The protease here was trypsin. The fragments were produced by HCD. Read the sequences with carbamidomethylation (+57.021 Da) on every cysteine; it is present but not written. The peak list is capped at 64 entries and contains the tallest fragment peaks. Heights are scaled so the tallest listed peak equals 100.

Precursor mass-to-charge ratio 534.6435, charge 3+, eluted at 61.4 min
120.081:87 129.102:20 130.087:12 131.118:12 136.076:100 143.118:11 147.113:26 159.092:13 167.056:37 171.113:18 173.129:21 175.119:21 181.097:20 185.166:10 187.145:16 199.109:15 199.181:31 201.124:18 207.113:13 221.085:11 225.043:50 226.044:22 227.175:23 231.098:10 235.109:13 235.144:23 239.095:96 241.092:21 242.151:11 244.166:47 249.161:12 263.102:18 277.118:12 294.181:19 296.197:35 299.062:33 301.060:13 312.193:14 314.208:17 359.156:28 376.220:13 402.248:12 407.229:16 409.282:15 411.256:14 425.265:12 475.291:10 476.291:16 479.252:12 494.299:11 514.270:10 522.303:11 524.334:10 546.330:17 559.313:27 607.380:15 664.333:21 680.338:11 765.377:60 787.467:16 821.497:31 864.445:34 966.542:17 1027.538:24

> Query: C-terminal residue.
Lysine [K].

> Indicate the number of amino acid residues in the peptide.
A total of 14 residues.

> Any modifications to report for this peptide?
Nope.

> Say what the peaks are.
y1: 147.113
y2: 244.166
y3: 407.229
y5: 664.333
y6: 765.377
y7: 864.445
b2: 227.175
b3: 314.208
y1-H2O: 129.102
y1-NH3: 130.087
b3-H2O: 296.197
b4-H2O: 409.282
b6-H2O: 607.380
a2: 199.181
int(IPT-H2O): 294.181
int(IPT): 312.193
int(TEQ): 359.156
Y immonium: 136.076

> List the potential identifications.
ILSIPTIVTEQYPK
Estimated probability: 99%
Alternatives: none close
Apparently also in the isolation window: VYLGSFWDHPLHYDLNR (4+, m/z 533.77): y1 175.119, b3 376.220, y3 402.248, y5 680.338, y8 1027.538